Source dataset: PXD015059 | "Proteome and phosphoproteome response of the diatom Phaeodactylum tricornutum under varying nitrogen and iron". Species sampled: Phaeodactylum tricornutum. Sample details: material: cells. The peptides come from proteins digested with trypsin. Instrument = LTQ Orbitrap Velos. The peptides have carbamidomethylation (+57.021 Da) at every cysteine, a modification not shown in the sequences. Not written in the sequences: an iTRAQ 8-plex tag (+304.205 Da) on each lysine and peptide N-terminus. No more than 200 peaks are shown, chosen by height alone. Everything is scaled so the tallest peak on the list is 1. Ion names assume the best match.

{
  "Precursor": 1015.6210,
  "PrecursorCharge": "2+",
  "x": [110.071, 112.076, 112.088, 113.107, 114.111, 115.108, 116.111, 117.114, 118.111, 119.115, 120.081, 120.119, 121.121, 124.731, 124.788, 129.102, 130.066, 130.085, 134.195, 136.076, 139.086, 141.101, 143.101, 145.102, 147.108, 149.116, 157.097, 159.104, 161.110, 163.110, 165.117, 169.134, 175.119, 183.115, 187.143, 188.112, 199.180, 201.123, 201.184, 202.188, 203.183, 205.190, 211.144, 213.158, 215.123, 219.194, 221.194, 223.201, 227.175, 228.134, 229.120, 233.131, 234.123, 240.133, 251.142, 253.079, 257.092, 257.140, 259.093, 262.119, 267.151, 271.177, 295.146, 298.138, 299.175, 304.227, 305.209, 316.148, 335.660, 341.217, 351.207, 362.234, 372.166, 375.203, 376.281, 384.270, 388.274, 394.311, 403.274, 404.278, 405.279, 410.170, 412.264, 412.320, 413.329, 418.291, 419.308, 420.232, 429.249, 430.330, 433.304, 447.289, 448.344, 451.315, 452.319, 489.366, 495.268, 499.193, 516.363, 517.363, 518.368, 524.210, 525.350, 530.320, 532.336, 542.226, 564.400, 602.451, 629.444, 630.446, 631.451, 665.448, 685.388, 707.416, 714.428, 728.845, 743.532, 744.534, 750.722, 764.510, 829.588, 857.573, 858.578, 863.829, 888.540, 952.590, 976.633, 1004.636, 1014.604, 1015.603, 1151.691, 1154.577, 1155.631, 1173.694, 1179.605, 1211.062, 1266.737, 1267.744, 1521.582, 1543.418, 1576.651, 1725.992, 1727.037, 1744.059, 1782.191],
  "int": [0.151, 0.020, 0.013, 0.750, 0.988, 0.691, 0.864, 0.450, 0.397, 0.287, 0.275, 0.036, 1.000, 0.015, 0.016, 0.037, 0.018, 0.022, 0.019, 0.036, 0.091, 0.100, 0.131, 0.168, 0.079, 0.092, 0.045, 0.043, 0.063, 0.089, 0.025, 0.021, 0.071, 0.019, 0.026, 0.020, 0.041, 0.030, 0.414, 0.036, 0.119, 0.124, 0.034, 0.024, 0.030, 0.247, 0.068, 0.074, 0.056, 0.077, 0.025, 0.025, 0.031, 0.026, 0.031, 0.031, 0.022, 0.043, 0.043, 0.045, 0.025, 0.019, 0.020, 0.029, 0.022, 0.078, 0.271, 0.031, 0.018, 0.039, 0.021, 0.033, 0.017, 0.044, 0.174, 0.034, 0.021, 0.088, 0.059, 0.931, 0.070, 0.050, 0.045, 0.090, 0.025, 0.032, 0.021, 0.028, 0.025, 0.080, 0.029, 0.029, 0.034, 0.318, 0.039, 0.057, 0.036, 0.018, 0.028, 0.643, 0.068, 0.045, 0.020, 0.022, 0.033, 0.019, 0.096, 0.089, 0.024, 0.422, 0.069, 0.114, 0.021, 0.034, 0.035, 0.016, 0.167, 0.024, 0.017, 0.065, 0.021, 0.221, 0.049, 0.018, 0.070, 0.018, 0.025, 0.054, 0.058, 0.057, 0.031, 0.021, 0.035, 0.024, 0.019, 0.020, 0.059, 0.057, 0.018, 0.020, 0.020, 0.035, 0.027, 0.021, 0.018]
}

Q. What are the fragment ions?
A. 451.315: y1 | 564.400: y2 | 665.448: y3 | 764.510: y4 | 1173.694: y7 | 404.278: b1 | 517.363: b2 | 630.446: b3 | 743.532: b4 | 857.573: b5 | 1004.636: b6 | 1151.691: b7 | 1266.737: b8 | 433.304: y1-H2O | 376.281: a1 | 489.366: a2 | 602.451: a3 | 199.180: LL-CO internal | 201.123: VT internal | 227.175: LL internal | 228.134: LN internal | 234.123: NF-CO internal | 262.119: NF internal | 298.138: DVT-H2O internal | 316.148: DVT internal | 341.217: LLN internal | 375.203: LNF internal | 410.170: FFD internal | 524.210: NFFD internal | 305.209: intact tag | 113.107: tag reporter | 114.111: tag reporter | 115.108: tag reporter | 116.111: tag reporter | 117.114: tag reporter | 118.111: tag reporter | 119.115: tag reporter | 120.119: tag reporter | 121.121: tag reporter | 405.279: b1 13C | 452.319: y1 13C | 518.368: b2 13C | 631.451: b3 13C | 744.534: b4 13C | 858.578: b5 13C | 1267.744: b8 13C

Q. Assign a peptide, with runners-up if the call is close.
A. VLLLNFFDVTLK
Probability: 99%

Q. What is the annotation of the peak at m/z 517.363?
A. m/z 517.363: b2, the first 2 residues (VL), charge 1+.